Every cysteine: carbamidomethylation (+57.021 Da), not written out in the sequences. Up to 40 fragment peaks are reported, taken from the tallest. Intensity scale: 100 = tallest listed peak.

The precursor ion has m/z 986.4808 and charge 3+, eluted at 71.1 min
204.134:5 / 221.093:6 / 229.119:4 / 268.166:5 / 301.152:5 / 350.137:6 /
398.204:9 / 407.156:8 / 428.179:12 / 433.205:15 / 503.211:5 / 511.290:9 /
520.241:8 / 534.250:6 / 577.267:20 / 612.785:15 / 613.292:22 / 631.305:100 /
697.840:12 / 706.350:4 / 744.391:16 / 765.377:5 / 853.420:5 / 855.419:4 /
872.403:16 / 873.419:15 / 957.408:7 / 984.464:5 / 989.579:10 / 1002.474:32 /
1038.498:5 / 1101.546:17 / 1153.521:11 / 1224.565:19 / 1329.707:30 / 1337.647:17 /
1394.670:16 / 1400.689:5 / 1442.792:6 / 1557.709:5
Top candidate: PVASVDHFNADALGYADLVEEIPTGGDGK
Confidence: very strong, 99%
Other candidates: none found
PTMs: none | Monoisotopic mass: 2956.4090 Da | Mass error: +3.9 ppm | Stretches of unproven order: P1-A3, S4-H7, N9-A10, A16-D17, G25-D27, G28-K29
Assigned peaks: 204.134 = y2 | 433.205 = y5 | 534.250 = y6 | 631.305 = y7 | 744.391 = y8 | 1002.474 = y10 | 1101.546 = y11 | 1400.689 = y14 | 268.166 = b3 | 706.350 = b7 | 853.420 = b8 | 1038.498 = b10 | 1153.521 = b11 | 577.267 = b11(2+) | 1224.565 = b12 | 612.785 = b12(2+) | 1337.647 = b13 | 1394.670 = b14 | 697.840 = b14(2+) | 872.403 = b17(2+) | 301.152 = y3-H2O | 613.292 = y7-H2O | 855.419 = y9-H2O | 984.464 = y10-H2O | 221.093 = int. GY | 229.119 = int. DL | 350.137 = int. YAD | 407.156 = int. GYAD | 428.179 = int. PTGGD

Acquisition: The sample was digested using trypsin. Fragment ions were generated by HCD.